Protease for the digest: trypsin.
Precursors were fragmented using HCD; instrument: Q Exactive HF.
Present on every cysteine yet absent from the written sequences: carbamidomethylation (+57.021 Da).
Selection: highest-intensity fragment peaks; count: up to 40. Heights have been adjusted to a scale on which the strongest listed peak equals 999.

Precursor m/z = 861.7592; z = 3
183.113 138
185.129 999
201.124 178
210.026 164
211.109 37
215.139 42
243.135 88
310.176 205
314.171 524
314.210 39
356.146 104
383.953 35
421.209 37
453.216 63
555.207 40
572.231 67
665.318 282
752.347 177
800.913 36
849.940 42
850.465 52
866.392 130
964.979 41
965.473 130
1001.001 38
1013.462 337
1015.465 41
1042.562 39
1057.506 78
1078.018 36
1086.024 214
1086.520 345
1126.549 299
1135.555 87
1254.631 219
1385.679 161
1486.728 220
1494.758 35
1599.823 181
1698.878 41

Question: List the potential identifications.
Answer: ALEVGNADDVLTMKIFNSPEEYK
Match probability: 0.99
Runners-up: nothing close

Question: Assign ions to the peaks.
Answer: {"185.129": "b2", "211.109": "y3-H2O 2+", "215.139": "internal LT", "243.135": "internal LE", "310.176": "y2", "314.171": "b3", "314.210": "internal VLT", "356.146": "internal PEE", "421.209": "y3-H2O", "665.318": "y5", "752.347": "y6", "849.940": "y14 2+", "866.392": "y7", "964.979": "y16 2+", "1013.462": "y8", "1057.506": "y18 2+", "1086.024": "y19 2+", "1086.520": "y19 2+ iso1", "1126.549": "y9", "1135.555": "y20 2+", "1254.631": "y10", "1385.679": "y11", "1486.728": "y12", "1599.823": "y13", "1698.878": "y14"}

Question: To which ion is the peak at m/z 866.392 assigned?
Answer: m/z 866.392 corresponds to y7, i.e. the last 7 residues (NSPEEYK), charge 1+.

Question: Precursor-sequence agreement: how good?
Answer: With a calculated m/z of 861.7597, the error comes to -0.6 ppm.

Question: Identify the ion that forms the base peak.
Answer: That peak, m/z 185.129, is b2: the first 2 residues (AL), charge 1+.